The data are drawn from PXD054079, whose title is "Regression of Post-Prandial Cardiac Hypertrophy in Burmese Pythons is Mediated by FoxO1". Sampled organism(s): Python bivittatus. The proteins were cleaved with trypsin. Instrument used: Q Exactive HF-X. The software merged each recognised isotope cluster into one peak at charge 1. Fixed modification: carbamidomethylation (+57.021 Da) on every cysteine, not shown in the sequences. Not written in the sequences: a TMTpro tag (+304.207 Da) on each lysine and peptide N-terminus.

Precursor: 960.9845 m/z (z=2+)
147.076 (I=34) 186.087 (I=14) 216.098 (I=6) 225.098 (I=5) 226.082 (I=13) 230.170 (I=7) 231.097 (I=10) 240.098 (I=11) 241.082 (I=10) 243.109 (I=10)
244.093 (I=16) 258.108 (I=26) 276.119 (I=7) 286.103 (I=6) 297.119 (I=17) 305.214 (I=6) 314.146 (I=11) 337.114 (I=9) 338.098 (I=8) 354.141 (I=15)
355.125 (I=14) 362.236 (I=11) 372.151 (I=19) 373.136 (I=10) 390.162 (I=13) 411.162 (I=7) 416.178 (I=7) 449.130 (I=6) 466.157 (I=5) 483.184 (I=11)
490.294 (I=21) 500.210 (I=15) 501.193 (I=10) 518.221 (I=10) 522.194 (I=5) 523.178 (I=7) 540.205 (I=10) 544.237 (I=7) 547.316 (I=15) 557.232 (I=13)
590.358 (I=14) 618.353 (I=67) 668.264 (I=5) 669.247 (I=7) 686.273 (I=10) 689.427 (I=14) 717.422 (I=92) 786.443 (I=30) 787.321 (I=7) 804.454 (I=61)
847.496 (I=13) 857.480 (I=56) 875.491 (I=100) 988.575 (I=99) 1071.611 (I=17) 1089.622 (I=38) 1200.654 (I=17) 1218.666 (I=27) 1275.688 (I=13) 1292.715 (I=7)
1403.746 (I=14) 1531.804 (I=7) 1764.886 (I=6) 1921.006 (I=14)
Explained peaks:
| m/z | ion |
|---|---|
| 147.076 | y1 |
| 276.119 | y2 |
| 390.162 | y3 |
| 518.221 | y4 |
| 362.236 | b1 |
| 490.294 | b2 |
| 547.316 | b3 |
| 618.353 | b4 |
| 717.422 | b5 |
| 804.454 | b6 |
| 875.491 | b7 |
| 988.575 | b8 |
| 1089.622 | b9 |
| 1218.666 | b10 |
| 1275.688 | b11 |
| 1403.746 | b12 |
| 1531.804 | b13 |
| 258.108 | y2-H2O |
| 372.151 | y3-H2O |
| 373.136 | y3-NH3 |
| 500.210 | y4-H2O |
| 501.193 | y4-NH3 |
| 686.273 | y6-NH3 |
| 786.443 | b6-H2O |
| 857.480 | b7-H2O |
| 1071.611 | b9-H2O |
| 1200.654 | b10-H2O |
| 590.358 | a4 |
| 689.427 | a5 |
| 847.496 | a7 |
| 186.087 | int. QG |
| 216.098 | int. NE-CO |
| 226.082 | int. NE-H2O |
| 231.097 | int. TE |
| 243.109 | int. QN |
| 244.093 | int. NE |
| 314.146 | int. GQQ |
| 416.178 | int. TEGQ |
| 305.214 | tag ion |
Possible sequences:
#1 GQGAVSAITEGQQNEQ | 99%
Modified residues: only the fixed ones
Chemical formula: C72[13C]7H130N22[15N]2O31
Backbone bonds with an ion: 15 of 15
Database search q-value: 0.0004
Protein match: Protein SEC13 homolog (SEC13, A0A9F2NAH6)
Residues: 305-320